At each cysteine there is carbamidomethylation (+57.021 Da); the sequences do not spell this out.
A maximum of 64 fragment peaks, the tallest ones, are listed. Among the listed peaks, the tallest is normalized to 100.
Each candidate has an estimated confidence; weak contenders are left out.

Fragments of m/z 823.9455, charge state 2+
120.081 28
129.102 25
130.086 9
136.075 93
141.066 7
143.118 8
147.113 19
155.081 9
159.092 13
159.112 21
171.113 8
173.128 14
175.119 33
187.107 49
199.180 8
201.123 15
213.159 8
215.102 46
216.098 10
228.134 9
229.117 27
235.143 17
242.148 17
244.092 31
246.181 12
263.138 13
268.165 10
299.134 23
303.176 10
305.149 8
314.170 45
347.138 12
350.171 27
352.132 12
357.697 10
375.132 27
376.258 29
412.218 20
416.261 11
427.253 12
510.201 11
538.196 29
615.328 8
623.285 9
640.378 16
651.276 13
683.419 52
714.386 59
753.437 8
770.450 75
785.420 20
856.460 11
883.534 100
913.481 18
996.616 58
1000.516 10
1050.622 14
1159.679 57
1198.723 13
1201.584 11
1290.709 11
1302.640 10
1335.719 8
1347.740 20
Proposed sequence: IN[Deamidated]AGMYILSPAVLQR
Est. probability: 98%
PTMs: deamidation on N2; Elemental formula: C74H123N19O21S; Theoretical neutral mass: 1645.8862 Da; Explained intensity: 49%; Bond coverage: 11 of 14; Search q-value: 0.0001; Protein match: Mannose-1-phosphate guanylyltransferase catalytic subunit beta (Gmppb, Q8BTZ7); Protein positions: 171-185; Order not fixed by the main ion series: I1-N2, P10-V12
Peak annotations: {"y1": 175.12, "y2": 303.18, "y3": 416.26, "y6": 683.42, "y7": 770.45, "y8": 883.53, "y9": 996.62, "y10": 1159.68, "y11": 1290.71, "y12": 1347.74, "b2": 229.12, "b6": 651.28, "a2": 201.12, "a6": 623.29, "int AV-CO": 143.12, "int AV": 171.11, "int VL": 213.16, "int LQ": 242.15, "int N[Deamidated]AG": 244.09, "int PAV": 268.17, "int GMY": 352.13, "int N[Deamidated]AGM": 375.13, "immonium Y": 136.08}

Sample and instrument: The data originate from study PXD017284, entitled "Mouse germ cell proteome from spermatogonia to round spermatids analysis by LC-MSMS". The sample comes from Mus musculus. The sample: material: male germ cells; fraction: fraction 5. The proteins underwent trypsin digestion. Instrument: Q Exactive HF; fragmentation: HCD.